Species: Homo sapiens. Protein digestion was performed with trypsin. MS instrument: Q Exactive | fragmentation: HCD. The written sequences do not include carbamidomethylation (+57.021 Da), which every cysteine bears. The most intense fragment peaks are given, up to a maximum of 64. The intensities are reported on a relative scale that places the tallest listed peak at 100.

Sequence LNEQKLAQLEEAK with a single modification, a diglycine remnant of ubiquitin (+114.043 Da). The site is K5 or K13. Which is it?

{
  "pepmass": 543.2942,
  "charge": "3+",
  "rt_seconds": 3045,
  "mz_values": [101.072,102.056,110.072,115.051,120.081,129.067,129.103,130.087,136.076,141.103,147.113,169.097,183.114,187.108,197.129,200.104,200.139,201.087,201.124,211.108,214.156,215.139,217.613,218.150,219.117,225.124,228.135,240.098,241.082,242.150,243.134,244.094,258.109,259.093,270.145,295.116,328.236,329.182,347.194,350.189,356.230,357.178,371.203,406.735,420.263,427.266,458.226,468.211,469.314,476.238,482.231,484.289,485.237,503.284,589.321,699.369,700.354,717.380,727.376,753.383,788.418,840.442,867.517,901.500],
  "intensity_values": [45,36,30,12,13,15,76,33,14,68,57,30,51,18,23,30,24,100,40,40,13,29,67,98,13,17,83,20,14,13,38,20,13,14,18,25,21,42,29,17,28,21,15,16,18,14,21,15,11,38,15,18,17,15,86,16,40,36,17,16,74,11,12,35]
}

K5 fits y2 at 218.150, y5 at 589.321 and y7 at 788.418; the alternative, K13, fails to. K5 bears the modification, and the peptide is LNEQK[GG]LAQLEEAK.

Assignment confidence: 99%
Peak assignments:
immonium Q	101.072
immonium E	102.056
y1-H2O	129.103
y1-NH3	130.087
y1	147.113
AQ internal	200.104
a2	200.139
EA internal	201.087
y2-NH3	201.124
b2-NH3	211.108
QL-CO internal	214.156
LE-CO internal	215.139
y2	218.150
LE-H2O internal	225.124
b2	228.135
EQ-H2O internal	240.098
EE-H2O internal	241.082
QL internal	242.150
LE internal	243.134
NE internal	244.094
EQ internal	258.109
EE internal	259.093
K[GG]L-CO internal	328.236
a3	329.182
y3	347.194
y6-H2O(2+)	350.189
K[GG]L internal	356.230
b3	357.178
QK[GG] internal	371.203
K[GG]LA internal	427.266
y4-H2O	458.226
b4-NH3	468.211
y4	476.238
QK[GG]L internal	484.289
b4	485.237
y5	589.321
y6-H2O	699.369
y6-NH3	700.354
y6	717.380
b5	727.376
y7	788.418
y8	901.500